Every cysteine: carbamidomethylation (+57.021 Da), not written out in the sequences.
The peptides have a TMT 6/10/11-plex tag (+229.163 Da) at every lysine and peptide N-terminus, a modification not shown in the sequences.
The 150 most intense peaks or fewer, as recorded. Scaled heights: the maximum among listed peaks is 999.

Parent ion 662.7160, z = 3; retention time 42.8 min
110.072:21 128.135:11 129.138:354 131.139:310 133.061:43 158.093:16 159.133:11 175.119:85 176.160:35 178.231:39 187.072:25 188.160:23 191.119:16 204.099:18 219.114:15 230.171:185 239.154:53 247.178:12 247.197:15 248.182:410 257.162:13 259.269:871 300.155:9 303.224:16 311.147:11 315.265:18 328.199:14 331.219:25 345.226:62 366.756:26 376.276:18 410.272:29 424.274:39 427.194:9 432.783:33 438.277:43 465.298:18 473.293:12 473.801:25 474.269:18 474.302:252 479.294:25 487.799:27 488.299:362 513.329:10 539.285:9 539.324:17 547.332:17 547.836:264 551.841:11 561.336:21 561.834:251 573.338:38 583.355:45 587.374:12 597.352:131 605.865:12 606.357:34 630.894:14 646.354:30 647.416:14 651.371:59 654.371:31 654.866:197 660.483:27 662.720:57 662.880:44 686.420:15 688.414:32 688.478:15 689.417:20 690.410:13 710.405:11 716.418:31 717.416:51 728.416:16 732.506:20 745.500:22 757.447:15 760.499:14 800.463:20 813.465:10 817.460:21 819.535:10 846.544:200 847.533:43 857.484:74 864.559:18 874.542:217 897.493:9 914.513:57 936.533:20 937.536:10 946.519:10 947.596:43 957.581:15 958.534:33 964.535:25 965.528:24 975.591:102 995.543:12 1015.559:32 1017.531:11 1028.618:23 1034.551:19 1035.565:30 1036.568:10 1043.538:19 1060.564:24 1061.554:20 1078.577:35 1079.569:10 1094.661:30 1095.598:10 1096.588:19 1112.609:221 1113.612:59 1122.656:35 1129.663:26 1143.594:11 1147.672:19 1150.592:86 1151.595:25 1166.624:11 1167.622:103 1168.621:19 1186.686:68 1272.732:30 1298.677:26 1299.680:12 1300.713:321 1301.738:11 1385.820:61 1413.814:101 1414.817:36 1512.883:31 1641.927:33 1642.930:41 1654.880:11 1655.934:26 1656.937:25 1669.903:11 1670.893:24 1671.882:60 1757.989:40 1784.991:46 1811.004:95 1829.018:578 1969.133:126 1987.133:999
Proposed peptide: TKGEPGTGNIVEAVR
Est. probability: 0.99
Next best: none
Mods: only the fixed ones | Calculated monoisotopic mass: 1985.1311 Da | Explained intensity: 27% | Backbone bonds with an ion: 13 of 14 | Organism: Bacillus subtilis | Stretches of unproven order: A13-V14
Fragment assignments: y1 (175.119) | y3 (345.226) | y4 (474.269) | y5 (573.338) | y6 (686.420) | y7 (800.463) | y8 (857.484) | y9 (958.534) | y10 (1015.559) | y11 (1112.609) | y13 (1298.677) | y14 (1655.934) | b1 (331.219) | b2 (688.478) | b3 (745.500) | b4 (874.542) | b6 (1028.618) | b7 (1129.663) | b8 (1186.686) | b10 (1413.814) | b11 (1512.883) | b12 (1641.927) | y1-NH3 (158.093) | y2-NH3 (257.162) | y3-NH3 (328.199) | a1 (303.224) | a2 (660.483) | a4 (846.544) | a10 (1385.820) | prec+++ (662.720) | tag ion (230.171) | tag reporter (128.135) | tag reporter (129.138) | tag reporter (131.139) | y11 M+1 (1113.612) | y13 M+1 (1299.680) | b10 M+1 (1414.817) | b12 M+1 (1642.930) | y14 M+1 (1656.937)

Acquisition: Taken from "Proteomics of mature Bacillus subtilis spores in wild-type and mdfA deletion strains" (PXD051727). The origin of the sample is Bacillus subtilis PY79. Conditions of this sample: strain: PY79; material: mature spores; extract: high pH reversed-phase peptide fraction; fraction: 7. Peptides were produced with trypsin as the protease. Acquisition was done on Orbitrap Fusion.